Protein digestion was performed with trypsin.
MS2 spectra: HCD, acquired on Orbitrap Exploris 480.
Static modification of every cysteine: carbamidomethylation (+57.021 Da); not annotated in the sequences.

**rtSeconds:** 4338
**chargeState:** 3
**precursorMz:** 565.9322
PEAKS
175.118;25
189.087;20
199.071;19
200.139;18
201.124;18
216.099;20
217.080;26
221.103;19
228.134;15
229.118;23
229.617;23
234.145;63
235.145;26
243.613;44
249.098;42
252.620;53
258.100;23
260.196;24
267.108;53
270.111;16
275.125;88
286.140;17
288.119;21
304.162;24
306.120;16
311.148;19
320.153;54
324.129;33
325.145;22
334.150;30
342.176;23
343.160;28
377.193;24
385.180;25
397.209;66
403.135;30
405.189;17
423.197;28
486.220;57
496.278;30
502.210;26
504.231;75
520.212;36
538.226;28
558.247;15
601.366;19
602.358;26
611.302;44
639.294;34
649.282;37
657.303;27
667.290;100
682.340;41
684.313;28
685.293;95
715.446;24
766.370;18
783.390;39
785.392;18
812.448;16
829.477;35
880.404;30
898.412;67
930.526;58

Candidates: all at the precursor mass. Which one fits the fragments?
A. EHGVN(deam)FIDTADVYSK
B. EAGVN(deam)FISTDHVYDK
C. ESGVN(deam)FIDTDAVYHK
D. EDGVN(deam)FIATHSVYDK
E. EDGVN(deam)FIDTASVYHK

A, EHGVN(deam)FIDTADVYSK. In terms of matched b and y ions, the counts are 12 for A, 0 for B, 1 for C, 1 for D and 0 for E.

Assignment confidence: 99%
Identified fragments:
- 189.09: internal DT-CO
- 199.07: internal DT-H2O
- 201.12: internal ID-CO
- 217.08: internal DT
- 229.12: internal ID
- 234.15: y2
- 249.10: b2-H2O
- 267.11: b2
- 270.11: internal DTA-H2O
- 286.14: internal ADV
- 288.12: internal DTA
- 306.12: b3-H2O
- 324.13: b3
- 334.15: b6-H2O(2+)
- 397.21: y3
- 405.19: b4-H2O
- 423.20: b4
- 496.28: y4
- 520.21: b5-H2O
- 538.23: b5
- 611.30: y5
- 657.30: a6
- 667.29: b6-H2O
- 682.34: y6
- 685.29: b6
- 766.37: y7-NH3
- 783.39: y7
- 880.40: y8-H2O
- 898.41: y8